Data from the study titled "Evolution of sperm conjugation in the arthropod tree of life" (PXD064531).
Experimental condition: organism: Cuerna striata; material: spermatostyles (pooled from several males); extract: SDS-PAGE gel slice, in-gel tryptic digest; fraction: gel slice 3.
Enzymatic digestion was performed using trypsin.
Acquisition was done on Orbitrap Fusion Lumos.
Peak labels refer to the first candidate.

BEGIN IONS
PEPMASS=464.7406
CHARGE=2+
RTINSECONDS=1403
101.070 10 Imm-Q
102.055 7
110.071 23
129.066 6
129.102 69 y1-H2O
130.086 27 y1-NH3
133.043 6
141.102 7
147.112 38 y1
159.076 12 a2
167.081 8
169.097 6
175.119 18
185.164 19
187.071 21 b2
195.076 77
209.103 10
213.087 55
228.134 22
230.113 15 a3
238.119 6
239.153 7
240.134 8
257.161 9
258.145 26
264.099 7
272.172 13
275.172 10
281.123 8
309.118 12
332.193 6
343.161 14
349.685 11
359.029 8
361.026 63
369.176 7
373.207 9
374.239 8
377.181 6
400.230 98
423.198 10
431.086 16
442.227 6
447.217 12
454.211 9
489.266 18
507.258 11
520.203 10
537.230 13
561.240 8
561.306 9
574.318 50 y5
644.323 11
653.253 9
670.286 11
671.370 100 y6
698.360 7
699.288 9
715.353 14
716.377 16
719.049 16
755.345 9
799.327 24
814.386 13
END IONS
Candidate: ADAPPTQTK [moderate]; or ADAPPTTQK [very weak]
Observed mass: 927.467 Da